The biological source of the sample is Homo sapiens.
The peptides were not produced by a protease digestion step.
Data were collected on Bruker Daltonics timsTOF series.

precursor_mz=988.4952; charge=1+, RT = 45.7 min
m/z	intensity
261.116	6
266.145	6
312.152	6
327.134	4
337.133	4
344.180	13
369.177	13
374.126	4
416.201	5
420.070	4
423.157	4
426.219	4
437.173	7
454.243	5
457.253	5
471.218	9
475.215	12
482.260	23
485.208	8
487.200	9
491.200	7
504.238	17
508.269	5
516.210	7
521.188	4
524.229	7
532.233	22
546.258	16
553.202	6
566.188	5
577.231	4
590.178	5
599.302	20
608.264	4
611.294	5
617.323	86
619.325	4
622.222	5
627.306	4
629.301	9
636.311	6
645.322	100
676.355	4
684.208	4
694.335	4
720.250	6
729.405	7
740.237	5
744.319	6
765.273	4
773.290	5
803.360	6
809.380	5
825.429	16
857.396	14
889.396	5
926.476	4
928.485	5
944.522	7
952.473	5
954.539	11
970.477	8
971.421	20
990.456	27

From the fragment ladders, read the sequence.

The precursor's neutral mass is 987.488 Da, given m/z 988.4952 and charge 1+.

y series, read from the C-terminus, beginning at water plus a proton (19.018):
y? 344.180: +325.162 = an unassigned stretch
y? 457.253: +113.073 = L/I
y? 629.301: +172.048 = a gap, perhaps D + G
y? 825.429: +196.128 = a gap, perhaps P + V
Remaining mass between the last y ion and MH+: 163.07 = Y

b series, N-terminal end first, starting from the mass of a proton (1.007):
b2 261.116: +260.109 = a gap, perhaps L/I + M(+15.99), or P + Y
b4 475.215: +214.099 = a gap, perhaps D + V
b5 532.233: +57.018 = G
b6 645.322: +113.089 = L/I
b8 857.396: +212.074 = a gap, perhaps D + P
From the end of the b ladder to the whole peptide (MH+, less water): 113.09 = L/I

b 261.116 plus y 825.429 differs from the neutral mass plus two protons by 97.04 = P
b 261.116 plus y 629.301 differs from the neutral mass plus two protons by 99.09 = V
b 475.215 plus y 629.301 differs from the neutral mass plus two protons by 115.01 = D

These steps get as far as YPVDGL[gap 212.074]L, leaving the gaps open. L stands for leucine or isoleucine, which have the same mass.

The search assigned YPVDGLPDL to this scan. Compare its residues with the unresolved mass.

PD weighs 212.080, for the gap of 212.074.
Its calculated mass is 987.491 Da, and the precursor gives 987.488.

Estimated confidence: 0.99
Fragment matches:
mz,ion
645.322,b(6)
617.323,a(6)
482.260,internal PVDGL
532.233,b(5)
504.238,a(5)
825.429,y(8)
857.396,b(8)
369.177,internal PVDG
344.180,y(3)
475.215,b(4)
629.301,y(6)
970.477,prec-H2O
312.152,internal PVD
261.116,b(2)
457.253,y(4)
611.294,y(6)-H2O
627.306,b(6)-H2O